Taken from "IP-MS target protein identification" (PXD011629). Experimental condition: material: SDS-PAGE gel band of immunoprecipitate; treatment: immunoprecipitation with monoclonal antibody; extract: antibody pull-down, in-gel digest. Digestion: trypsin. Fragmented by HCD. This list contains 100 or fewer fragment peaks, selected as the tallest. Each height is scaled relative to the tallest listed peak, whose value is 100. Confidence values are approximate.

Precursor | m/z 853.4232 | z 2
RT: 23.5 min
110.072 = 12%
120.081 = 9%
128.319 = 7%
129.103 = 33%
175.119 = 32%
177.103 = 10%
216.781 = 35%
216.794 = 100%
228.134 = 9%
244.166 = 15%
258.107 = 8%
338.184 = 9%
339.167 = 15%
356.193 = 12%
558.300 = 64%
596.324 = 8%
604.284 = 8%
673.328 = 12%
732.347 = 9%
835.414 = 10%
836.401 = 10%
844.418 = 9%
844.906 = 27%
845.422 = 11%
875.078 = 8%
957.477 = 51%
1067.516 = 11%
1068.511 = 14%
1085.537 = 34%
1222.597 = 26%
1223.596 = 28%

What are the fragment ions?
- 110.072: H immonium
- 175.119: y1
- 228.134: b2
- 338.184: b3-H2O
- 339.167: b3-NH3
- 356.193: b3
- 558.300: y6
- 604.284: b5-NH3
- 673.328: y7
- 732.347: b6-NH3
- 844.418: precursor-H2O(2+)
- 844.906: precursor-NH3(2+)
- 957.477: y10
- 1067.516: y11-H2O
- 1068.511: y11-NH3
- 1085.537: y11
- 1222.597: y12
- 1223.596: y12 iso1

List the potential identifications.
QVQQHQGNLDASGPAR
Assignment confidence: 99%

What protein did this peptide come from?
Cytochrome P450 2S1 (CYP2S1, Q96SQ9, Homo sapiens), residues 251 to 266.

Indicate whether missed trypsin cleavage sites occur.
Count: 0.

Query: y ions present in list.
y1, y6, y7, y10, y11 and y12.

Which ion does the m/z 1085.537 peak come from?
The m/z 1085.537 peak is y11, meaning the last 11 residues (QGNLDASGPAR), charge 1+.